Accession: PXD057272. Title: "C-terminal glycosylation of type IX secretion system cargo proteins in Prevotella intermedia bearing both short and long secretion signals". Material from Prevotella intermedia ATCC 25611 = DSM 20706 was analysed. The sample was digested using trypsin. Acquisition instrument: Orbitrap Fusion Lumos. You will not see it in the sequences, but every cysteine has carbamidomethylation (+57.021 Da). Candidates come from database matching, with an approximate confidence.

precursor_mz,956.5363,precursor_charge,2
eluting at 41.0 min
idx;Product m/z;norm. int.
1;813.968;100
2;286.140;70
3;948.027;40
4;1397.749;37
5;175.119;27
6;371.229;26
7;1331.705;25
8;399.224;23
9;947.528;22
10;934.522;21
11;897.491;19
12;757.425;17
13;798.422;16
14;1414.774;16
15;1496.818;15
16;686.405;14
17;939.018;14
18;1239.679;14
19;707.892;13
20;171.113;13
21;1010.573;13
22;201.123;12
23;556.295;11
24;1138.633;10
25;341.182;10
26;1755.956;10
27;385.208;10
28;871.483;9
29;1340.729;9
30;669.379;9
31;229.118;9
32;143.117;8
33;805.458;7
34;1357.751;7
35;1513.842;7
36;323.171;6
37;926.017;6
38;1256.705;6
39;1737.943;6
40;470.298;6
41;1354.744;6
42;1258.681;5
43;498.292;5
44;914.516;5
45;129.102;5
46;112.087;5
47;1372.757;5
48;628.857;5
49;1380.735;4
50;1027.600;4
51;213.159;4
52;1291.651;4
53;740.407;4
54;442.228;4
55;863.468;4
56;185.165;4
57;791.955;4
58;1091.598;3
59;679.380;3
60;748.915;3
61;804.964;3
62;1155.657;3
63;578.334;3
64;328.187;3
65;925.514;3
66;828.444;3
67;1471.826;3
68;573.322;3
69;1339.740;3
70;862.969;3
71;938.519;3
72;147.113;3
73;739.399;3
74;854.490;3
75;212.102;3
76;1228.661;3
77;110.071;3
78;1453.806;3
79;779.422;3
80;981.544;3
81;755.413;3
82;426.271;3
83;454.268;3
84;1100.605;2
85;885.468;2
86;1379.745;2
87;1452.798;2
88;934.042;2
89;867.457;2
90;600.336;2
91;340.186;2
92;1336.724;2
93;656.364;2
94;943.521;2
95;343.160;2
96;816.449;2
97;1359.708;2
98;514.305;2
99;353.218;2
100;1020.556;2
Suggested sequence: GIDIVGTTQIVELNQRR
Confidence: firm, 99%
Mods: none
Intensity explained: 77%
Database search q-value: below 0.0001
Protein match: Fructose-1,6-bisphosphatase class 3 (fbp, A0A2D3L4N5)
Observed mass: 1911.058 Da
Fragment annotation: 112.087 [imm(R-NH3)], 143.117 [a2+], 171.113 [b2+], 175.119 [y1+], 185.165 [internal IV-CO], 201.123 [internal ID-CO], 213.159 [internal IV], 229.118 [internal ID], 286.140 [b3+], 328.187 [internal DIV], 371.229 [a4+], 385.208 [internal DIVG], 399.224 [b4+], 470.298 [a5+], 498.292 [b5+], 514.305 [y8++], 556.295 [y4-NH3+], 573.322 [y4+], 578.334 [y9++], 628.857 [y10++], 656.364 [b7+], 669.379 [y5-NH3+], 679.380 [y11++], 686.405 [y5+], 707.892 [y12++], 739.399 [b8-H2O+], 748.915 [y13-NH3++], 757.425 [y13++], 798.422 [y6-NH3+], 804.964 [y14-H2O++], 805.458 [y14-NH3++], 813.968 [y14++], 862.969 [y15-NH3++], 863.468 [y15-NH3++ isotope], 867.457 [b9-H2O+], 871.483 [y15++], 885.468 [b9+], 897.491 [y7-NH3+], 914.516 [y7+], 947.528 [precursor-H2O++], 948.027 [precursor-NH3++], 1010.573 [y8-NH3+], 1027.600 [y8+], 1138.633 [y9-NH3+], 1155.657 [y9+], 1239.679 [y10-NH3+], 1256.705 [y10+], 1339.740 [b13+], 1340.729 [y11-NH3+], 1357.751 [y11+], 1397.749 [y12-NH3+], 1414.774 [y12+], 1496.818 [y13-NH3+], 1513.842 [y13+], 1737.943 [b16+]